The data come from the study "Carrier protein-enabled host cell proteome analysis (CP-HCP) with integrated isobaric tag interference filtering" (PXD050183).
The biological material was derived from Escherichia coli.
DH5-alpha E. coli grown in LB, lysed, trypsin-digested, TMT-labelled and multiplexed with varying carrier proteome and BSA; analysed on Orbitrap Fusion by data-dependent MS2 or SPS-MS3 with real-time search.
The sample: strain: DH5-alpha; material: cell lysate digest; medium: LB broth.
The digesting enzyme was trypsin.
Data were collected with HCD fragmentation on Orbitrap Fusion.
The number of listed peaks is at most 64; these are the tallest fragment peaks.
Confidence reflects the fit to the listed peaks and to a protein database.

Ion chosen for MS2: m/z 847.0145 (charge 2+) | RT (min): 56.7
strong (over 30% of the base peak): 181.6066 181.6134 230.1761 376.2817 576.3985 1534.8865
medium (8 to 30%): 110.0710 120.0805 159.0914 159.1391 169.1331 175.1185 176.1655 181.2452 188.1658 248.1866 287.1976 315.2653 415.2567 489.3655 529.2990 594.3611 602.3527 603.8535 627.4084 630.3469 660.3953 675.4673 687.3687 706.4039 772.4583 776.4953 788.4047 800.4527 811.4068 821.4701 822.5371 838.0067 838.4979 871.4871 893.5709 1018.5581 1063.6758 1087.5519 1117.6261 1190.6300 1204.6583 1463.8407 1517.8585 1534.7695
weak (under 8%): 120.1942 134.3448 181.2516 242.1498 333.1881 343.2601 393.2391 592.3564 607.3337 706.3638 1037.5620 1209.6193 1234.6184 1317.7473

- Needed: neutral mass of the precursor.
  1692.014 Da [(m/z − 1.00728) × 2].

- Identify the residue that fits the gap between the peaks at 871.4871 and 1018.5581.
  The two peaks differ by 147.0710; this matches phenylalanine (F), residue mass 147.0684.

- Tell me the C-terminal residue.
  That is lysine (K).

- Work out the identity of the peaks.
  {"F immonium": 120.08, "GIA internal": 242.15, "b1": 287.20, "y1": 376.28, "b2": 415.26, "y2": 489.37, "b3": 529.30, "y3": 576.40, "a4": 602.35, "b4": 630.35, "y4": 675.47, "b5": 687.37, "a6": 772.46, "b6": 800.45, "y5": 822.54, "p-H2O++": 838.01, "p-NH3++": 838.50, "b7": 871.49, "y6": 893.57, "b8": 1018.56, "y8": 1063.68, "b9": 1117.63, "b10": 1204.66, "b11": 1317.75}

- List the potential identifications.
  (+229.16)-GQNTGIAFVSLK(+229.16) (very strong)

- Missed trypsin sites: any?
  Zero.

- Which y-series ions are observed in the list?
  y1, y2, y3, y4, y5, y6 and y8.

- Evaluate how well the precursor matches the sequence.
  From the calculated m/z, 847.0061, an error of +9.9 ppm follows.